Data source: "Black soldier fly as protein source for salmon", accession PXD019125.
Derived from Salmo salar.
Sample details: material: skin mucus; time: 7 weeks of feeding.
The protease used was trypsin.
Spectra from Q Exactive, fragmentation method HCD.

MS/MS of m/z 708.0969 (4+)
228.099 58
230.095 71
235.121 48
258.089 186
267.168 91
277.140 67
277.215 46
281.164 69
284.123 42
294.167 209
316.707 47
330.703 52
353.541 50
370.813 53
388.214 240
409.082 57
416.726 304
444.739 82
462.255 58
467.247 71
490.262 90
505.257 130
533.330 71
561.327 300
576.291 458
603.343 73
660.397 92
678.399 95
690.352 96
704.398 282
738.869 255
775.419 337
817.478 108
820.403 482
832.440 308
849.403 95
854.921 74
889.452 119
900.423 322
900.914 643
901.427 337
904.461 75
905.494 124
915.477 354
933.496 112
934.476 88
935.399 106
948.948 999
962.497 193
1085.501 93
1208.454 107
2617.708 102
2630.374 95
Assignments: {"505.257": "y4", "576.291": "y5", "849.403": "y7", "962.497": "y8", "738.869": "y13++", "820.403": "y14++", "900.423": "y15++", "948.948": "y16++", "1085.501": "y19++", "294.167": "b2", "462.255": "b4", "561.327": "b5", "281.164": "b5++", "660.397": "b6", "330.703": "b6++", "775.419": "b7", "388.214": "b7++", "832.440": "b8", "416.726": "b8++", "933.496": "b9", "467.247": "b9++", "277.140": "b2-NH3", "915.477": "b9-H2O", "533.330": "a5", "905.494": "a9", "230.095": "int PC[Carbamidomethyl]-CO", "258.089": "int PC[Carbamidomethyl]"}
Rank 1: HRPAVVDGTPC[Carbamidomethyl]YVGRSDIC[Carbamidomethyl]IAGIC[Carbamidomethyl]R (prob. 99%)
Mods: carbamidomethylation on C11, carbamidomethylation on C19 and carbamidomethylation on C24; Molecular formula: C118H193N39O36S3; Theoretical neutral mass: 2828.3633 Da; Precursor error: -1.7 ppm; Explained intensity: 66%; Bond coverage: 14 of 24; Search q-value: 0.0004; Stretches of unproven order: H1-R2, P3-A4, V13-D17, C19-I20, G22-R25